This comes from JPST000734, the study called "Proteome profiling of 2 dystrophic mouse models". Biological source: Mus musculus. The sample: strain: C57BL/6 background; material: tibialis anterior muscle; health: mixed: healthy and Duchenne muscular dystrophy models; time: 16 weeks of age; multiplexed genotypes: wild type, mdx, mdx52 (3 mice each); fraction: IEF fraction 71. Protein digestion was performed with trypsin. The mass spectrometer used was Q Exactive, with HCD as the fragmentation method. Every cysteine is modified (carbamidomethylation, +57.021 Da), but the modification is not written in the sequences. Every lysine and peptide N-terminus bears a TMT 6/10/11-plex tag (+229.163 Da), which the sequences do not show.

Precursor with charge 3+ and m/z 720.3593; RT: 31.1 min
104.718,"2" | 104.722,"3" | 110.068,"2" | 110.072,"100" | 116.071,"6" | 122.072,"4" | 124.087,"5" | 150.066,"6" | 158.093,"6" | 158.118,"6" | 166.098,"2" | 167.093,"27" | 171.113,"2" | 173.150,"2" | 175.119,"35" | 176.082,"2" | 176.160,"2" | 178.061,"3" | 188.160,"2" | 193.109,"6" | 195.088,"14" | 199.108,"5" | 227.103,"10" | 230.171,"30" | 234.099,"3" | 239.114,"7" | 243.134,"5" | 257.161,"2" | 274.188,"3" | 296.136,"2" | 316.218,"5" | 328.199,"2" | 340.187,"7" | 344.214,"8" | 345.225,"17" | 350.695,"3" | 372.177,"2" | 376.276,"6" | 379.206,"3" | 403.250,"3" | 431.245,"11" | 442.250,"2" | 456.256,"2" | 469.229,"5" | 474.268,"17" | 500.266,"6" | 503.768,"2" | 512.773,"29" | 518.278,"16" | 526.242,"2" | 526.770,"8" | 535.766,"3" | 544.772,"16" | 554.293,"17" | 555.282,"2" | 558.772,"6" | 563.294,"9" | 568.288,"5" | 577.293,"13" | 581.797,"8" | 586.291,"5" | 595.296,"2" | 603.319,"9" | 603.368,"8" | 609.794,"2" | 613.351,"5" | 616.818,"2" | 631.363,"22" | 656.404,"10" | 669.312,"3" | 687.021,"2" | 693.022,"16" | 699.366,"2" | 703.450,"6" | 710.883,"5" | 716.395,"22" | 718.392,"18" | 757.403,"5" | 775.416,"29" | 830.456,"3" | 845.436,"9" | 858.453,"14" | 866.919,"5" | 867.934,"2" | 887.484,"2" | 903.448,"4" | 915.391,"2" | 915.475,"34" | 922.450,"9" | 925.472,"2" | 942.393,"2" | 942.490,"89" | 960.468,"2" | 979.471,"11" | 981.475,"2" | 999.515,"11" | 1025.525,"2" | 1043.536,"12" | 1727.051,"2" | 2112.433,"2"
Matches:
1) NSSLSGM[+15.9949]GHTPELEEAVR [near certain, 99%]
Monoisotopic mass: 2158.0527 Da; Matched intensity: 71%; Bond coverage: 16 of 17; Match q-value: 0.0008; Neutral mass: 2158.056 Da; Stretches of unproven order: L13-E14
Interpreted peaks:
y1 175.119
y2 274.188
y3 345.225
y4 474.268
y6 716.395
y7 845.436
y8 942.490
y9 1043.536
b1 344.214
b2 431.245
b3 518.278
b4 631.363
b5 718.392
b6 775.416
b7 922.450
b8 979.471
b9++ 558.772
y1-NH3 158.093
y2-NH3 257.161
y3-NH3 328.199
y4-H2O 456.256
y6-NH3 699.366
y8-NH3 925.472
y9-H2O 1025.525
y10-H2O++ 581.797
b3-H2O 500.266
b4-H2O 613.351
b6-H2O 757.403
b7-CH4SO 858.453
b8-CH4SO 915.475
a1 316.218
a2 403.250
a4 603.368
internal GH-CO 167.093
internal AV 171.113
internal GH 195.088
internal TP 199.108
internal PE 227.103
internal HT 239.114
internal EL 243.134
internal GHT 296.136
internal PEL 340.187
internal ELE 372.177
internal PELE 469.229
internal PELEEA 669.312
imm. H 110.072
tag ion 230.171